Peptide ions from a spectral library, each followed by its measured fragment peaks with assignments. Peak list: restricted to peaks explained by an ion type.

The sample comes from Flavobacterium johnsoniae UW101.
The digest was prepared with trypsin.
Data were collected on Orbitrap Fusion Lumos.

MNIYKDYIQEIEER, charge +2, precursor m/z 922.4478
1) (246.091,100) (b2)
2) (1194.564,95) (y9)
3) (1322.656,63) (y10)
4) (1485.722,42) (y11)
5) (1079.537,39) (y8)
6) (803.389,29) (y6)
7) (916.475,26) (y7)
8) (359.175,25) (b3)
9) (304.162,17) (y2)
10) (546.288,15) (y4)
11) (292.165,15) (internal YK)
12) (175.119,14) (y1)
13) (743.364,13) (y11^2)
14) (229.064,8) (b2-NH3)
P(correct): 0.99

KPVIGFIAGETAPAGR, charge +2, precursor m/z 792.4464
1) (1146.587,100) (y12)
2) (1259.672,65) (y13)
3) (829.414,57) (y9)
4) (942.498,35) (y10)
5) (758.377,34) (y8)
6) (307.212,32) (b3-H2O)
7) (783.941,30) (precursor-H2O^2+i)
8) (1358.739,29) (y14)
9) (1089.566,29) (y11)
10) (1455.792,29) (y15)
11) (783.442,28) (precursor-H2O^2)
12) (438.306,27) (b4)
13) (325.222,22) (b3)
14) (197.128,18) (internal PV)
15) (400.229,15) (y4)
16) (226.154,14) (b2)
17) (755.480,14) (b7)
18) (572.313,13) (y6)
19) (169.132,11) (internal PV-CO)
20) (642.396,10) (b6)
21) (310.211,8) (internal PVI)
22) (728.399,8) (y15^2)
23) (514.302,8) (internal PVIGF)
24) (383.203,7) (y4-NH3)
25) (410.311,6) (a4)
26) (495.328,5) (b5)
27) (471.266,5) (y5)
28) (308.196,5) (b3-NH3)
29) (1184.669,5) (b12)
30) (367.234,4) (internal PVIG)
31) (175.118,4) (y1)
32) (420.297,4) (b4-H2O)
33) (701.353,4) (y7)
34) (318.181,4) (internal IGF)
35) (826.519,3) (b8)
P(correct): 0.99

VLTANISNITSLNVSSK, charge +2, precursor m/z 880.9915
1) (1149.610,100) (y11)
2) (835.452,54) (y8)
3) (321.177,48) (y3)
4) (185.165,45) (a2)
5) (213.160,45) (b2)
6) (734.404,42) (y7)
7) (534.288,38) (y5)
8) (287.135,34) (internal TAN)
9) (1376.732,30) (y13)
10) (647.374,26) (y6)
11) (948.538,22) (y9)
12) (296.197,21) (b3-H2O)
13) (482.263,20) (b5-NH3)
14) (400.219,20) (internal LTAN)
15) (420.245,19) (y4)
16) (314.208,19) (b3)
17) (234.145,16) (y2)
18) (1262.704,16) (y12)
19) (1062.577,15) (y10)
20) (315.166,15) (internal NIS)
21) (416.214,14) (internal SNIT)
22) (228.134,14) (internal NI)
23) (173.092,14) (internal TA)
24) (1447.787,13) (y14)
25) (1548.820,12) (y15)
26) (367.235,12) (b4-H2O)
27) (215.139,11) (internal LT)
28) (200.139,11) (internal NI-CO)
29) (499.288,11) (b5)
30) (147.112,11) (y1)
P(correct): 0.99